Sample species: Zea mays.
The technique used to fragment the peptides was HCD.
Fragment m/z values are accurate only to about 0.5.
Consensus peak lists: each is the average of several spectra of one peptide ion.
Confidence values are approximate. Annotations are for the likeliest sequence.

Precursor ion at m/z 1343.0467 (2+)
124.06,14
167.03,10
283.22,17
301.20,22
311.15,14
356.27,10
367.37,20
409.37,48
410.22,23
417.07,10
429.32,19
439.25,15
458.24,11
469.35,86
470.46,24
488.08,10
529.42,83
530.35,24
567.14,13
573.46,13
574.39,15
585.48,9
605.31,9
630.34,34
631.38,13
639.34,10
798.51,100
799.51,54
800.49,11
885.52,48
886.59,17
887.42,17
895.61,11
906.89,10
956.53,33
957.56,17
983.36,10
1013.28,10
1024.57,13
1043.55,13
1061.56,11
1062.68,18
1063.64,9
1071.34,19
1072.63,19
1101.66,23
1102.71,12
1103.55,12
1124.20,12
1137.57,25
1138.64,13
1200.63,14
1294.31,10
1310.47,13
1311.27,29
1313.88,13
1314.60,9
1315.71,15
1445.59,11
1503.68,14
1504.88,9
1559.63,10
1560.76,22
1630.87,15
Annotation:
* 283.22 = a2 or y3-H2O
* 301.20 = y3
* 311.15 = b2
* 429.32 = y5
* 439.25 = b3
* 567.14 = b5
* 573.46 = y7
* 630.34 = y8
* 631.38 = y8 isotope
* 798.51 = y10
* 799.51 = y10 isotope
* 885.52 = y11
* 886.59 = y11 isotope
* 956.53 = y12
* 957.56 = y12 isotope
* 1024.57 = y23++
* 1124.20 = y26++
* 1200.63 = y14
* 1315.71 = y15
* 1503.68 = y17
* 1504.88 = y17 isotope
* 1560.76 = y18
Peptide: M[Oxidation]YQGAAGPDM[Oxidation]AGGMDQ[Deamidated]DASPAGGSGAGPK - 80%; alternatively M[Oxidation]YQGAAGPDMAGGM[Oxidation]DQ[Deamidated]DASPAGGSGAGPK - 15%
Localization is not certain.